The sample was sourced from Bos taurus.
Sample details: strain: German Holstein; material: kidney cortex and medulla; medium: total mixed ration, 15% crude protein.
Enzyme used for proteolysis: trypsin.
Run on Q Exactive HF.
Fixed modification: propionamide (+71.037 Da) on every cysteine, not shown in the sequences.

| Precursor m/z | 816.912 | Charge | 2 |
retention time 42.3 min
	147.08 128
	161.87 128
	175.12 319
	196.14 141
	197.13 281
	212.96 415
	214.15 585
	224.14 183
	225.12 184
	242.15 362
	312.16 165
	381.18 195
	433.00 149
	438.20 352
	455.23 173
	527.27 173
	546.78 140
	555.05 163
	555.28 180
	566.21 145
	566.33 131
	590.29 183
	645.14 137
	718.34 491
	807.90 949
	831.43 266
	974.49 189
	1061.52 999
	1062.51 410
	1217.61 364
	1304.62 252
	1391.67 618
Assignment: QLSSGVSE[Methyl]IQQTADR, probability 90%
Modified residues: methylation on E8 | Elemental formula: C66H113N21O27 | Monoisotopic mass: 1631.8115 Da | Explained intensity: 65% | Bond coverage: 8 of 14 | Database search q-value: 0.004 | Organism: Bos taurus | Measured neutral mass: 1631.809 Da | Order taken from the database: Q1-L2, G5-V6, Q11-D14
Fragment matches:
- 1061.52: y_9
- 807.90: precursor-H2O 2+
- 1391.67: y_13
- 214.15: a_2
- 718.34: y_6
- 1217.61: y_11
- 242.15: b_2
- 175.12: y_1
- 831.43: y_7
- 974.49: y_8
- 225.12: b_2-NH3
- 590.29: y_5
- 224.14: b_2-H2O
- 555.28: b_6-NH3
- 455.23: b_5-H2O
- 312.16: b_3-NH3